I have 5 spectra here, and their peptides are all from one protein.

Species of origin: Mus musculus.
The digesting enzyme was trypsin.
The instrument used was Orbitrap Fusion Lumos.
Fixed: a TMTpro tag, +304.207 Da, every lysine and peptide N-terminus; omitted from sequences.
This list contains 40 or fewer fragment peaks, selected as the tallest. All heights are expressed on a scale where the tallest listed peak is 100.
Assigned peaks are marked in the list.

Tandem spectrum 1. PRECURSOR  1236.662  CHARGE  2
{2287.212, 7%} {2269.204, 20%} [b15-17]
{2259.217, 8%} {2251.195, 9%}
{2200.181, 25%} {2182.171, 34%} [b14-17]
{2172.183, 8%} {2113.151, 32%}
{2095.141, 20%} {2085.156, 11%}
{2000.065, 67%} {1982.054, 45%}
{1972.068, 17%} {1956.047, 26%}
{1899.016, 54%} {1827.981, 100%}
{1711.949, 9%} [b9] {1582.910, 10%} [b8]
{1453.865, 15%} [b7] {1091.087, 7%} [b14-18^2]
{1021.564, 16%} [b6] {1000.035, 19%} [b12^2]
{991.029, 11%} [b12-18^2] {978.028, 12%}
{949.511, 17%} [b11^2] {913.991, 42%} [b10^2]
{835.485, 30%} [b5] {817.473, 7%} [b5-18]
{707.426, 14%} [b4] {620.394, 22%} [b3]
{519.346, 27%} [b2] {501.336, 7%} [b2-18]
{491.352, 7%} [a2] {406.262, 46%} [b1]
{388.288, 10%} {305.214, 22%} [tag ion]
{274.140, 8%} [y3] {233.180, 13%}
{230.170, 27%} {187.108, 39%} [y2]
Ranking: {"TITSQWKEEDATLSSPA": "99%"}

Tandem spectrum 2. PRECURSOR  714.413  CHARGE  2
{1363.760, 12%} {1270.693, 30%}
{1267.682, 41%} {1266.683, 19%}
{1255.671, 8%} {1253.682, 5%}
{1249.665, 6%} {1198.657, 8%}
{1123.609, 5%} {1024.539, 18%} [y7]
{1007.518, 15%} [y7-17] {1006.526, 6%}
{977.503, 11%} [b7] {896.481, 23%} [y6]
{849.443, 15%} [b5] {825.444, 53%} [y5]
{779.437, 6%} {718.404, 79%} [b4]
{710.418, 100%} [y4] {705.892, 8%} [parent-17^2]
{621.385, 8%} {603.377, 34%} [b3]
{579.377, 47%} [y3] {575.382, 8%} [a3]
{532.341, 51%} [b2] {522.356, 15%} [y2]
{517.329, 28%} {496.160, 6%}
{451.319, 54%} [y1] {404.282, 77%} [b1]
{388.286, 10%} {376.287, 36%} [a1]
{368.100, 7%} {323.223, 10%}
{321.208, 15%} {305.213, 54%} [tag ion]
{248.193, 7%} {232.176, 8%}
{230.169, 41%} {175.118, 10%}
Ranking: {"VQAN(+0.98)MGAK": "99%"}

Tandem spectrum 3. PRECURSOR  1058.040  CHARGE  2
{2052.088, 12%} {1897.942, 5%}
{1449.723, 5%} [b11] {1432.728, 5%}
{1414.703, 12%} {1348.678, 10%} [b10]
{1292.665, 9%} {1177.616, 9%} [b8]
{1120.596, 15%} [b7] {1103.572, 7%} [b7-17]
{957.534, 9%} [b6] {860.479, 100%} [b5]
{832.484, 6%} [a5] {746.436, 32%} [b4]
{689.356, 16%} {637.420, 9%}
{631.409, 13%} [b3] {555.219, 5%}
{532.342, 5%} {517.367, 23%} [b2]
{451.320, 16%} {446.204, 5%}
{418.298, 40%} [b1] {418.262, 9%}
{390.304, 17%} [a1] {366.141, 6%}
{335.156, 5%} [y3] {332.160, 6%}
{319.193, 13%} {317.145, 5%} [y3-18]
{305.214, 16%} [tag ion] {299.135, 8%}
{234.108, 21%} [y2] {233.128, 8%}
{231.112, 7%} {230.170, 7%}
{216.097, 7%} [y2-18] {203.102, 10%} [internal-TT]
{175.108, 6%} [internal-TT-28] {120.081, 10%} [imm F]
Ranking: {"IVNDNPYGNGTAIFTTN": "99%"}

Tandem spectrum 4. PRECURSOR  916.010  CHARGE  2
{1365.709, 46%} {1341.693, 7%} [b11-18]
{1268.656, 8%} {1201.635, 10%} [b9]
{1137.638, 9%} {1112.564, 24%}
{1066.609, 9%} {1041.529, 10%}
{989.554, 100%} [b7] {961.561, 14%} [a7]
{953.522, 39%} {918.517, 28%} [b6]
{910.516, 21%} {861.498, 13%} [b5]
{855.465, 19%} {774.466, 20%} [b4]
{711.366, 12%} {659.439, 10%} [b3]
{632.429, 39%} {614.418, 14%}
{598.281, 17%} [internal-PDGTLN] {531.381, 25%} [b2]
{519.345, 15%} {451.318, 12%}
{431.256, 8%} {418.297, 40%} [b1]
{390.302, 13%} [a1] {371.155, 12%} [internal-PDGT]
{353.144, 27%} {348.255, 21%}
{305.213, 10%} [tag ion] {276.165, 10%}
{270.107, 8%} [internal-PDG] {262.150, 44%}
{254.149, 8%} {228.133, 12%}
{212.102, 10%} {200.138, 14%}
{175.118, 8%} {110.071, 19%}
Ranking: {"LLQDSGAPDGTLNII": "99%"}

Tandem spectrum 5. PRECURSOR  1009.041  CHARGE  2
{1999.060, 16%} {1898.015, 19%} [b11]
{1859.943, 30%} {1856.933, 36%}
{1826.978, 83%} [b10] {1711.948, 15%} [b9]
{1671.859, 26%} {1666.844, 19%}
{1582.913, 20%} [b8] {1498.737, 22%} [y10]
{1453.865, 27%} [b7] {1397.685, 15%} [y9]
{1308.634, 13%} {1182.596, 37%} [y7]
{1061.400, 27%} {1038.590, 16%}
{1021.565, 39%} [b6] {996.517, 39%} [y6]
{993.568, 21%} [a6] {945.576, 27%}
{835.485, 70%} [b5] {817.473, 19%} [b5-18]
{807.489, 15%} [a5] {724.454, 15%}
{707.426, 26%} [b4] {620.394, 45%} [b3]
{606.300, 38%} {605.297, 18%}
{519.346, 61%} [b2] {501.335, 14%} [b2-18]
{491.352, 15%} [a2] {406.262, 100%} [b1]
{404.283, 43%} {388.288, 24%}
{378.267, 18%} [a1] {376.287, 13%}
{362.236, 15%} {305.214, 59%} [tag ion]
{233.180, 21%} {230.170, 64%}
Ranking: {"TITSQWKEEDAT": "99%"}

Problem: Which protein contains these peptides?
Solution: Methylmalonate-semialdehyde/malonate-semialdehyde dehydrogenase [acylating], mitochondrial (Aldh6a1, Q9EQ20).

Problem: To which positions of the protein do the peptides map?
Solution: LLQDSGAPDGTLNII (224-238), VQANMGAK (280-287), IVNDNPYGNGTAIFTTN (437-453), TITSQWKEEDAT (511-522), TITSQWKEEDATLSSPA (511-527).

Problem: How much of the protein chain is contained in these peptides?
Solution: The peptides cover 57 of the 535 residues, i.e. 11%.